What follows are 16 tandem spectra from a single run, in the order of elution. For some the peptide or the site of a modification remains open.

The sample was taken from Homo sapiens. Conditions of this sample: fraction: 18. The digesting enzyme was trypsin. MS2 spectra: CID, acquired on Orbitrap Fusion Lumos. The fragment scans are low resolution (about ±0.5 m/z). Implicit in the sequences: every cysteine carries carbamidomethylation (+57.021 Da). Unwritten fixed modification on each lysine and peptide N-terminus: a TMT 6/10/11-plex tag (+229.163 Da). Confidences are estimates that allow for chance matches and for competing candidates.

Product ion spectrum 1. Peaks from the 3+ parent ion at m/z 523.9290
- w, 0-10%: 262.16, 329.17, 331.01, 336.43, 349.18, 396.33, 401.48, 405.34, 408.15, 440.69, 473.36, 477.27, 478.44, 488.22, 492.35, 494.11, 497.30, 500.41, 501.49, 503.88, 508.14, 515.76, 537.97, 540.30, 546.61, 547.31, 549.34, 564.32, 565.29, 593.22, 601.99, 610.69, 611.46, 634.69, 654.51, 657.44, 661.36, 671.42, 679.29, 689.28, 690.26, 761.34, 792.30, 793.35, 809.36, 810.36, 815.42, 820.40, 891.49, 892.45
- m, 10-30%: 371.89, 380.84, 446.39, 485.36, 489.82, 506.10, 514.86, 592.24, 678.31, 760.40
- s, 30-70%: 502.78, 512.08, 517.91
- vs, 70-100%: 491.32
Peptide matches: {"TVASTAMN(deam)SQSSR": "85%", "TVASTAMNSQ(deam)SSR": "10%"}
The fragments leave the site open.
Labelled peaks for the leading candidate: 262.16 is y(2), 349.18 is y(3), 371.89 is b(6)-H2O^2, 380.84 is b(6)^2, 446.39 is b(7)^2, 473.36 is a(3), 477.27 is y(4), 491.32 is y(9)^2, 517.91 is prec-H2O^3, 564.32 is y(5), 565.29 is y(5) iso1, 671.42 is b(5)-H2O, 760.40 is b(6), 891.49 is b(7)

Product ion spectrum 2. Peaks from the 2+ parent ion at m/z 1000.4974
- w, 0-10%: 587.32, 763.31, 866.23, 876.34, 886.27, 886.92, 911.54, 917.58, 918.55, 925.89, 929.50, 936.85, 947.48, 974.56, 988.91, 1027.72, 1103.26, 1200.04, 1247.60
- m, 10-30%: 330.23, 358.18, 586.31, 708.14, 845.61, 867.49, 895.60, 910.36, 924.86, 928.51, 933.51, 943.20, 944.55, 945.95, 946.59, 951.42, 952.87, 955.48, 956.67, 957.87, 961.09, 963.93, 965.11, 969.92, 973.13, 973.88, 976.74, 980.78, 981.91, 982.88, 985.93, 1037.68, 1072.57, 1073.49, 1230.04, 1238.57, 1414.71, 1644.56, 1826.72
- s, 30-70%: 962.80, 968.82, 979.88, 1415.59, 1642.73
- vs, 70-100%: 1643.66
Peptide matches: {"QPMPASSPVICAGGQDR": "80%"}
Labelled peaks: 330.23 is a(1), 358.18 is b(1), 586.31 is b(3), 708.14 is y(14)^2, 763.31 is y(7), 876.34 is y(8), 910.36 is b(7)-H2O, 928.51 is b(7), 929.50 is b(7) iso1, 1072.57 is y(10), 1414.71 is y(14), 1642.73 is y(16)

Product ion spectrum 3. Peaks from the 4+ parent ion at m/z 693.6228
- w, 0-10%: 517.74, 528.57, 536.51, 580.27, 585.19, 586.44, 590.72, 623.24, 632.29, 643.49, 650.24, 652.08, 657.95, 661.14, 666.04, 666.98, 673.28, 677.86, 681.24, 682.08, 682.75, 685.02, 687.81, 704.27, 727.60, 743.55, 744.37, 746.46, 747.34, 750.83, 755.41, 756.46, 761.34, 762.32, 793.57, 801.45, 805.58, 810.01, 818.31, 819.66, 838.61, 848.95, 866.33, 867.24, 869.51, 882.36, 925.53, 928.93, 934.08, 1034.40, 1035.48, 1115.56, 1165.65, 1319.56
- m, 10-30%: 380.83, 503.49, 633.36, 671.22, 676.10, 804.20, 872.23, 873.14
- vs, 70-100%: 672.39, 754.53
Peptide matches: {"DTSVEGSEMVPGKVELQEK plus a sodium ion in place of a proton (+21.982 Da), site not determined": "90%"}
Labelled peaks: 503.49 is y(9)^3, 632.29 is b(4), 633.36 is y(3), 671.22 is y(14)^3, 672.39 is b(11)-H2O^2, 746.46 is y(4), 754.53 is y(9)^2, 761.34 is b(5), 762.32 is b(5) iso1, 804.20 is y(10)^2, 810.01 is y(18)^3, 818.31 is b(6), 869.51 is y(11)^2, 934.08 is y(12)^2, 1034.40 is b(8), 1165.65 is b(9)

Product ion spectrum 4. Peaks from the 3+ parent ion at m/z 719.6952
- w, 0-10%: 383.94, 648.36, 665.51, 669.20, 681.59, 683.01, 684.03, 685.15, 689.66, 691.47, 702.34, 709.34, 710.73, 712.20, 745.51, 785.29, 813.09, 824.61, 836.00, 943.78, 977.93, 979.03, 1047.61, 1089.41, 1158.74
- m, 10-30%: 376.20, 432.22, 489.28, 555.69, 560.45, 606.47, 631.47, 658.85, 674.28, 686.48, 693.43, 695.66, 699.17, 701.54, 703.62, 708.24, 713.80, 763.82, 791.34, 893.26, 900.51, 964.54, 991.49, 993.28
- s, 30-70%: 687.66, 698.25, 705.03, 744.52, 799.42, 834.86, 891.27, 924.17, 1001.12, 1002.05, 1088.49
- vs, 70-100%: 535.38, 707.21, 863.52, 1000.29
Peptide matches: {"SDGGYTYDTSDLAAIK and a sodium ion in place of a proton (+21.982 Da), position not fixed by the fragments": "90%"}
Labelled peaks: 376.20 is y(1), 432.22 is b(2), 489.28 is y(2) or b(3), 555.69 is b(8)^2, 560.45 is y(3), 606.47 is b(9)^2, 631.47 is y(4), 665.51 is y(10)-H2O^2, 674.28 is y(10)^2, 691.47 is b(5)-H2O, 698.25 is b(11)-H2O^2, 707.21 is b(11)^2, 713.80 is prec-H2O^3, 744.52 is y(5), 745.51 is y(5) iso1, 763.82 is b(12)^2, 799.42 is b(13)^2, 834.86 is b(14)^2 or y(13)^2, 863.52 is y(14)^2, 891.27 is b(15)^2, 1047.61 is y(8)

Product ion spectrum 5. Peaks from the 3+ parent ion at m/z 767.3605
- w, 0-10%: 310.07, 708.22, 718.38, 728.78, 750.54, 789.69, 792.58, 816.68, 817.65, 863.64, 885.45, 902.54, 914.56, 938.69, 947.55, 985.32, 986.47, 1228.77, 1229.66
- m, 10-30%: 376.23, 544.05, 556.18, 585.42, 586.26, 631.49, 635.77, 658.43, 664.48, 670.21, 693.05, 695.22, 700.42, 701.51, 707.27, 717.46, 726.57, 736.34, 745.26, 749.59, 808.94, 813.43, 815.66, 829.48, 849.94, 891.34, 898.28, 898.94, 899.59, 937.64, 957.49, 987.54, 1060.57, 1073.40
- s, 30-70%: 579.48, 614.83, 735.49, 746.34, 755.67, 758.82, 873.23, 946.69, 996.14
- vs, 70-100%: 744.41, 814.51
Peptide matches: {"WVNEAQEAASSDNIM(ox)VQY": "90%"}
Labelled peaks: 310.07 is y(2), 556.18 is y(4), 579.48 is b(8)^2, 614.83 is b(9)^2, 658.43 is b(10)^2, 693.05 is b(11)-H2O^2, 829.48 is b(5), 863.64 is b(14)-H2O^2, 873.23 is b(14)^2, 898.28 is y(7), 937.64 is b(15)-H2O^2, 946.69 is b(15)^2, 957.49 is b(6), 985.32 is y(8), 996.14 is b(16)^2, 1228.77 is b(9), 1229.66 is b(9) iso1

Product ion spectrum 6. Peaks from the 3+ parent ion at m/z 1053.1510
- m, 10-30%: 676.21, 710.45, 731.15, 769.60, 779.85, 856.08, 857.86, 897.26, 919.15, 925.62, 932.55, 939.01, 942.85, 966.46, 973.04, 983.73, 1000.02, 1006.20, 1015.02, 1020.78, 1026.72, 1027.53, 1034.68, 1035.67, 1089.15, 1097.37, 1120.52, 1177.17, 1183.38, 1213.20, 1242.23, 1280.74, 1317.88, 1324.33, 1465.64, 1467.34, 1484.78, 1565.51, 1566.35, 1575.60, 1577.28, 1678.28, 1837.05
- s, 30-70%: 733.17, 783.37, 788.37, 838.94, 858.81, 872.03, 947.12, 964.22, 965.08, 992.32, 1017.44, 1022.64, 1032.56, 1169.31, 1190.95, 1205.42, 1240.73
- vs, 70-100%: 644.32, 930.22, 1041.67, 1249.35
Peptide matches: {"MSAQESTPIM(ox)N(deam)GVTGPDGEDYSPWADR": "10%", "MSAQESTPIM(ox)NGVTGPDGEDYSPWADR selected as M+1": "5%", "M(ox)SAQESTPIMNGVTGPDGEDYSPWADR selected as M+1": "5%", "MSAQESTPIMNGVTGP(ox)DGEDYSPWADR selected as M+1": "5%"}
Labelled peaks for the leading candidate: 644.32 is y(5), 731.15 is y(6), 733.17 is y(13)^2, 783.37 is y(14)^2, 919.15 is y(17)^2, 964.22 is b(7), 965.08 is b(7) iso1, 973.04 is b(17)-H2O^2, 992.32 is y(18)^2, 1097.37 is y(20)^2, 1120.52 is y(9)-H2O, 1465.64 is a(12), 1565.51 is y(14), 1566.35 is y(14) iso1

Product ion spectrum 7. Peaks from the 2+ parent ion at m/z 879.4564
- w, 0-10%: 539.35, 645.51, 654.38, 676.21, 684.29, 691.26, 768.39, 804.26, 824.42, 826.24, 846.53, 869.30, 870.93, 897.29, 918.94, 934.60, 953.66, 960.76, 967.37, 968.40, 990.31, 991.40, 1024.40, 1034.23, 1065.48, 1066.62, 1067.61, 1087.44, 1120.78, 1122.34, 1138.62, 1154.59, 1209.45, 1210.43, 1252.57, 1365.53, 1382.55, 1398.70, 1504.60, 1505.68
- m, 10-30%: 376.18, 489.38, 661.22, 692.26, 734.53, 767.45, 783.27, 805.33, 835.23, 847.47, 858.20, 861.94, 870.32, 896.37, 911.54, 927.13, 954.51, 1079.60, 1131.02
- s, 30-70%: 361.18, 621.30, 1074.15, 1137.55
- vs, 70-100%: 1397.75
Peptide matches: {"YLDLISYGQDWR": "99%"}
Labelled peaks: 361.18 is y(2), 621.30 is b(3), 661.22 is y(5), 734.53 is b(4), 824.42 is y(6), 847.47 is b(5), 870.32 is prec-H2O^2, 911.54 is y(7), 934.60 is b(6), 1024.40 is y(8), 1079.60 is b(7)-H2O, 1137.55 is y(9), 1138.62 is y(9) iso1, 1154.59 is b(8), 1252.57 is y(10), 1365.53 is y(11), 1397.75 is b(10), 1398.70 is b(10) iso1

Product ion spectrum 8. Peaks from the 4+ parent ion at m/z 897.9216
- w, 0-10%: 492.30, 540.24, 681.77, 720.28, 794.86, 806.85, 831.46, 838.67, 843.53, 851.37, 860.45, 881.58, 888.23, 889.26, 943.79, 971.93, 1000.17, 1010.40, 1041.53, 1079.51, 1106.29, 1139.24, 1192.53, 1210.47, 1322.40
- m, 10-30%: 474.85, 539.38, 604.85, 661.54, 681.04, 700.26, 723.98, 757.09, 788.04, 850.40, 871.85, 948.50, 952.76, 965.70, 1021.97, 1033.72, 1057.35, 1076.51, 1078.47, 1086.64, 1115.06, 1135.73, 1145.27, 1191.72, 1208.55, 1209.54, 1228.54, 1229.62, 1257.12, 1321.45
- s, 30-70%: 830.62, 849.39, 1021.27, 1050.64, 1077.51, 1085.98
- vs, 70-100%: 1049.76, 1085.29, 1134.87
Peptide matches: not identified

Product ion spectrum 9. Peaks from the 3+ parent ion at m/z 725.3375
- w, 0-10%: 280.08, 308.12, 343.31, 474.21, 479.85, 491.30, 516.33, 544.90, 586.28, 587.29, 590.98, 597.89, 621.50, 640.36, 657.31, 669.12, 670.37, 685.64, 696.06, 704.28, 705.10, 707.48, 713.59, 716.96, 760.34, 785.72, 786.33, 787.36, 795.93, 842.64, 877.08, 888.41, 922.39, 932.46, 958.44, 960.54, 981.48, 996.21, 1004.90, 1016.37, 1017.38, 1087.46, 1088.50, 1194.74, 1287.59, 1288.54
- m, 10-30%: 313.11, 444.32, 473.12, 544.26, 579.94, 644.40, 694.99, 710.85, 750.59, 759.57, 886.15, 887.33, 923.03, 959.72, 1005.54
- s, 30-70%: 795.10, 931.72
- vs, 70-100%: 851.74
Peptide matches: {"LTPGCEAEAETEAICFF": "90%"}
Labelled peaks: 313.11 is y(2), 343.31 is b(1), 444.32 is b(2), 473.12 is y(3), 474.21 is y(3) iso1, 544.26 is b(8)^2, 579.94 is b(9)^2, 586.28 is y(4), 587.29 is y(4) iso1, 644.40 is b(10)^2, 657.31 is y(5), 694.99 is b(11)^2, 750.59 is b(12)-H2O^2, 759.57 is b(12)^2, 786.33 is y(6), 787.36 is y(6) iso1, 795.10 is b(13)^2, 851.74 is b(14)^2, 922.39 is b(15)-H2O^2, 931.72 is b(15)^2, 958.44 is b(7), 1004.90 is b(16)^2, 1016.37 is y(8), 1017.38 is y(8) iso1, 1087.46 is y(9) or b(8)

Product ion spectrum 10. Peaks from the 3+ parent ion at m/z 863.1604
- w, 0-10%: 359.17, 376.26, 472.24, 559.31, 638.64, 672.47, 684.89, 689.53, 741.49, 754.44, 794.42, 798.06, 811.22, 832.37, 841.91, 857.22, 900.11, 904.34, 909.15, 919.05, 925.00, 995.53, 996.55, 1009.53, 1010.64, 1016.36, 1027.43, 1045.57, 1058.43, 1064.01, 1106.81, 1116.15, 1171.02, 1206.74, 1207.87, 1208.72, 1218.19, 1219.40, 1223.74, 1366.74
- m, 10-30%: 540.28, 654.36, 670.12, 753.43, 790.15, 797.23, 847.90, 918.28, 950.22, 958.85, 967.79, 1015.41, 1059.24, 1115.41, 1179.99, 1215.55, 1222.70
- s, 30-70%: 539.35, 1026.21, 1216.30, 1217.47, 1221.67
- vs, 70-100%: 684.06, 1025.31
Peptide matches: {"EISLW(kyn)FKPEELVDYK": "90%"}
Labelled peaks: 359.17 is b(1), 376.26 is y(1), 472.24 is b(2), 539.35 is y(2), 540.28 is y(2) iso1, 559.31 is b(3), 654.36 is y(3), 672.47 is b(4), 684.06 is b(7)^2, 753.43 is y(4), 754.44 is y(4) iso1, 790.15 is y(9)^2, 797.23 is b(9)^2, 918.28 is b(11)^2, 958.85 is y(11)^2 or b(12)-H2O^2, 967.79 is b(12)^2, 995.53 is y(6), 996.55 is y(6) iso1, 1009.53 is b(6), 1010.64 is b(6) iso1, 1015.41 is y(12)^2, 1025.31 is b(13)^2, 1115.41 is y(14)^2, 1221.67 is y(8), 1222.70 is y(8) iso1, 1366.74 is b(7)

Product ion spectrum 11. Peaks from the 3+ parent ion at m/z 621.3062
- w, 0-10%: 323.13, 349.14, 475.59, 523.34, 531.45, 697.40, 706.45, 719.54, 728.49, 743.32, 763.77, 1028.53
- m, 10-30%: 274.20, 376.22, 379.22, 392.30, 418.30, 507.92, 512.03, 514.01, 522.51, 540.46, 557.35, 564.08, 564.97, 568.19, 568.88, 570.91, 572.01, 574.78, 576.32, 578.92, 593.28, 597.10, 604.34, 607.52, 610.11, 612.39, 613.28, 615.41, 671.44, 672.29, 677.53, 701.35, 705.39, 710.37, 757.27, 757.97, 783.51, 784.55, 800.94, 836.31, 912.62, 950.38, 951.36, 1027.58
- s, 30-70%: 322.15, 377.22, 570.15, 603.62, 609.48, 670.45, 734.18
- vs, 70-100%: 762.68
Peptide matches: {"VLDILEDYCM(ox)W(kyn)R": "85%"}
Labelled peaks: 475.59 is y(6)^2, 512.03 is y(3), 540.46 is y(7)^2, 557.35 is b(3), 615.41 is prec-H2O^3, 670.45 is b(4), 671.44 is b(4) iso1, 672.29 is y(4), 783.51 is b(5), 784.55 is b(5) iso1, 912.62 is b(6), 950.38 is y(6), 1027.58 is b(7), 1028.53 is b(7) iso1

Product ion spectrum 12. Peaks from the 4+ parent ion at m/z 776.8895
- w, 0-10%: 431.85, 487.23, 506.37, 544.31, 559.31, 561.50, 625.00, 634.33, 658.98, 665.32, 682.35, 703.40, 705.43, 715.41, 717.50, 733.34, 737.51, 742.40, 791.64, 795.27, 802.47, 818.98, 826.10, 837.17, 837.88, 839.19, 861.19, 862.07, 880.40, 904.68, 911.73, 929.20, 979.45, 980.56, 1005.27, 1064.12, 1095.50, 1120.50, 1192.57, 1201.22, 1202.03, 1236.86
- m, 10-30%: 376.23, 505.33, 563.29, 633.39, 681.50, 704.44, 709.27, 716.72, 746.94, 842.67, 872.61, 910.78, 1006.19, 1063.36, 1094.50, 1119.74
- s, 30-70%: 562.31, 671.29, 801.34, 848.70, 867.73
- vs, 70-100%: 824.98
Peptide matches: {"DDVSSFVDPGLALQDAQDLYAAGEK plus a sodium ion in place of a proton (+21.982 Da), site not determined": "90%"}
Labelled peaks: 376.23 is y(1), 505.33 is y(2), 506.37 is y(2) iso1, 544.31 is y(3)-H2O, 559.31 is b(3), 562.31 is y(3), 563.29 is y(3) iso1, 633.39 is y(4), 634.33 is y(4) iso1, 681.50 is b(11)^2, 704.44 is y(5), 705.43 is y(5) iso1, 715.41 is b(5)-H2O, 716.72 is b(12)^2 or y(11)^2, 733.34 is b(5), 837.17 is y(13)^2, 867.73 is y(6) or b(23)^3, 872.61 is y(14)^2, 880.40 is b(6), 929.20 is y(15)^2, 979.45 is b(7), 1006.19 is y(17)^2, 1063.36 is b(18)^2 or y(18)^2, 1094.50 is b(8), 1119.74 is b(19)^2, 1201.22 is b(20)^2

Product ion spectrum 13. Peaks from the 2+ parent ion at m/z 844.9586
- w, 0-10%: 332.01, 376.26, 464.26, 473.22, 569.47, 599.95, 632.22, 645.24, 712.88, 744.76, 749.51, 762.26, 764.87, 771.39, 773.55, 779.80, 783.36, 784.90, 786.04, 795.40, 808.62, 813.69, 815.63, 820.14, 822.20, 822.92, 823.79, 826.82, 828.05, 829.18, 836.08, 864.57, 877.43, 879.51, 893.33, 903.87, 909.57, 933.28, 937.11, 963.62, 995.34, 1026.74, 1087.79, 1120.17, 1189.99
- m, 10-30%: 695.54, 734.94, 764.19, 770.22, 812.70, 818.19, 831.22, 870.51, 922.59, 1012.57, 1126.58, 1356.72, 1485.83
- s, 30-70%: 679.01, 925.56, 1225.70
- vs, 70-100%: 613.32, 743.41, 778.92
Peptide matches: {"LIINELSNVMEAN": "99%"}
Labelled peaks: 464.26 is y(4), 569.47 is b(3), 764.19 is y(7), 795.40 is b(5)-NH3, 836.08 is prec-H2O^2, 877.43 is y(8), 925.56 is b(6), 1012.57 is b(7), 1126.58 is b(8), 1225.70 is b(9), 1356.72 is b(10), 1485.83 is b(11)

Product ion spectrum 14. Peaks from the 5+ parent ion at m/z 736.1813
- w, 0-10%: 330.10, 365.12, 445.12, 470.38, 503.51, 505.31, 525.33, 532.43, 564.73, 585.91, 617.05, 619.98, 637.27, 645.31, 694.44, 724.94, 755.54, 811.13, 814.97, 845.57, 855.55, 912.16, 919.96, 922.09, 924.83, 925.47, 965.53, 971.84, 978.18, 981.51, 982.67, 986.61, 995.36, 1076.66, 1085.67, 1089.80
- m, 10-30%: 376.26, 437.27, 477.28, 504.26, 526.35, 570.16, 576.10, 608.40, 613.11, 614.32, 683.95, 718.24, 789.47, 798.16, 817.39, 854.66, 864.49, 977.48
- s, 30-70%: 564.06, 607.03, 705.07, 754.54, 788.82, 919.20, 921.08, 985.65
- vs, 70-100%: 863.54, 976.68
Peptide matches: {"SFIKDYPVVSIEDPFDQDDWGAW(kyn)QK": "75%", "SFIKDYPVVSIEDPFDQDDW(kyn)GAWQK": "10%"}
The fragments leave the site open.
Labelled peaks for the leading candidate: 376.26 is y(1), 504.26 is y(2), 505.31 is y(2) iso1, 525.33 is b(5)^2, 607.03 is b(6)^2, 619.98 is y(8)^2, 683.95 is y(9)^2, 694.44 is y(3), 705.07 is b(8)^2, 754.54 is b(9)^2, 798.16 is b(10)^2, 814.97 is y(11)^2, 854.66 is b(11)^2 or y(12)-H2O^2, 863.54 is y(12)^2, 919.20 is b(12)^2, 921.08 is y(13)^2, 976.68 is b(13)^2, 985.65 is y(14)^2, 1085.67 is y(16)^2

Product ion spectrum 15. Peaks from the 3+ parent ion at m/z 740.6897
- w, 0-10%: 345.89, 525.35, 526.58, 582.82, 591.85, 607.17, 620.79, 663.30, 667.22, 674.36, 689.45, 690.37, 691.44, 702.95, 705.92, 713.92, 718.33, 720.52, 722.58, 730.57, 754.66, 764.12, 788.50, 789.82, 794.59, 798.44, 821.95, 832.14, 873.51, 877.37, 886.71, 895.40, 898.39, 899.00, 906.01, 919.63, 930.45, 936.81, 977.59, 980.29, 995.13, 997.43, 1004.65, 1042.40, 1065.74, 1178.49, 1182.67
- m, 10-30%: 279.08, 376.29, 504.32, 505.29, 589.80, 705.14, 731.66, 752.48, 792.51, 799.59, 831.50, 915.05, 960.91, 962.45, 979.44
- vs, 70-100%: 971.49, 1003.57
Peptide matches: {"DSASVVDQFFTDTEGLPY": "90%"}
Labelled peaks: 279.08 is y(2), 589.80 is b(9)^2, 663.30 is b(10)^2, 689.45 is b(5), 705.14 is b(11)-H2O^2, 713.92 is b(11)^2, 788.50 is b(6), 821.95 is b(13)^2, 877.37 is y(8)-H2O or b(14)-H2O^2, 895.40 is y(8), 906.01 is b(15)-H2O^2, 915.05 is b(15)^2, 962.45 is b(16)-H2O^2, 971.49 is b(16)^2, 1003.57 is a(8), 1042.40 is y(9), 1178.49 is b(9)

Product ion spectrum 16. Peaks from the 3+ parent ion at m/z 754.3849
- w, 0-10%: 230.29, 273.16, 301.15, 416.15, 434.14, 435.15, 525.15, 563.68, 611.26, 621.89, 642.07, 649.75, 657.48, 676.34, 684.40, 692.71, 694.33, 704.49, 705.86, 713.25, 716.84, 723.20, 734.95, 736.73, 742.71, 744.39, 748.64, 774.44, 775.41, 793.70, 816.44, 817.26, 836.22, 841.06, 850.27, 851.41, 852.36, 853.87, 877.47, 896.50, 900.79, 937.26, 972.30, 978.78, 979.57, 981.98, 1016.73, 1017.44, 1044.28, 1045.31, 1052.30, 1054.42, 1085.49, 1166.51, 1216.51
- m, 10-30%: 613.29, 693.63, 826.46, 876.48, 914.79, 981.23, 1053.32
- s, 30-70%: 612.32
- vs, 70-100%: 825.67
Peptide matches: {"APVDFGYVGIDSILEQMR, carrying a sodium ion in place of a proton (+21.982 Da) at an undetermined site": "40%"}
Labelled peaks: 273.16 is a(1), 301.15 is b(1), 434.14 is y(3), 612.32 is b(4), 613.29 is b(4) iso1, 693.63 is b(11)^2, 816.44 is b(6), 825.67 is y(14)^2, 876.48 is y(7), 877.47 is y(7) iso1, 914.79 is b(15)^2, 981.23 is y(17)^2